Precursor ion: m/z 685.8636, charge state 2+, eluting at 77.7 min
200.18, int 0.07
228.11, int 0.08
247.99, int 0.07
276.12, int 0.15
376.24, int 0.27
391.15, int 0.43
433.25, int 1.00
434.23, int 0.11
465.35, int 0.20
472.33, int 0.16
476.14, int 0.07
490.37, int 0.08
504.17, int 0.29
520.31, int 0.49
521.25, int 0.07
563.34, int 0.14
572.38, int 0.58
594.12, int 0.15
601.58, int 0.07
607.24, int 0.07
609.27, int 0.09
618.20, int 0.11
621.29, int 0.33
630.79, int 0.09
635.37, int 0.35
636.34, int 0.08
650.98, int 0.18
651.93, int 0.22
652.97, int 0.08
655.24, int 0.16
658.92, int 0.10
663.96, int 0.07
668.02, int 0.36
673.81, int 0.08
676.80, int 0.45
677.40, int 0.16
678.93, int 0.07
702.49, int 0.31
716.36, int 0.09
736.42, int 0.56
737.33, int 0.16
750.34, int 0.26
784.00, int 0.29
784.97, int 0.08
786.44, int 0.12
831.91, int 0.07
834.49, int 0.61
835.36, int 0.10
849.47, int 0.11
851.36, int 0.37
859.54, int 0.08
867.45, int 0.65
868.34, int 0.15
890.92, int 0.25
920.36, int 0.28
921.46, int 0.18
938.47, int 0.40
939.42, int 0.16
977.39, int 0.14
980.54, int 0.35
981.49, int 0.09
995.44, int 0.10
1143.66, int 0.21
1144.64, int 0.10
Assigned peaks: y1 = 376.24; y2 = 433.25; y3 = 520.31; y4 = 621.29; y5 = 736.42; y6 = 867.45; y7 = 980.54; y8 = 1143.66; y8++ = 572.38; b2 = 228.11; b3 = 391.15; b4 = 504.17; b5 = 635.37; b6 = 750.34; b7 = 851.36; b8 = 938.47; b9 = 995.44; b5-NH3 = 618.20; b8-H2O = 920.36; b9-H2O = 977.39; a2 = 200.18; a4 = 476.14; a5 = 607.24; parent-H2O++ = 676.80; y3 13C = 521.25; b5 13C = 636.34; y5 13C = 737.33; y6 13C = 868.34; b8-H2O 13C = 921.46; b8 13C = 939.42; y7 13C = 981.49; y8 13C = 1144.64
Rank 1: NIYLMDTSGK[TMT6plex] 0.99
Modifications: a TMT 6/10/11-plex tag on K10
Elemental formula: C57[13C]4H100N13[15N]O19S
Precursor mass error: +0.9 ppm
Share of listed intensity explained: 64%
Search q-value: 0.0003
From protein: Replication protein A 70 kDa DNA-binding subunit (RPA1, P27694)
Residues: 345-354
Neutral mass: 1369.713 Da
Residues whose order the peaks leave open: N1-I2

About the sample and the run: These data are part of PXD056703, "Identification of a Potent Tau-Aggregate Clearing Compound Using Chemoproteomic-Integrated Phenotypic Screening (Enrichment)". Material from Homo sapiens was analysed. The sample: strain: SH-SY5Y; material: cell lysate; extract: streptavidin enrichment of probe-labelled proteins. Digestion protease: trypsin. MS/MS on Orbitrap Fusion Lumos, fragmentation by CID. Fragments were measured at unit resolution, so match them within 0.5 m/z.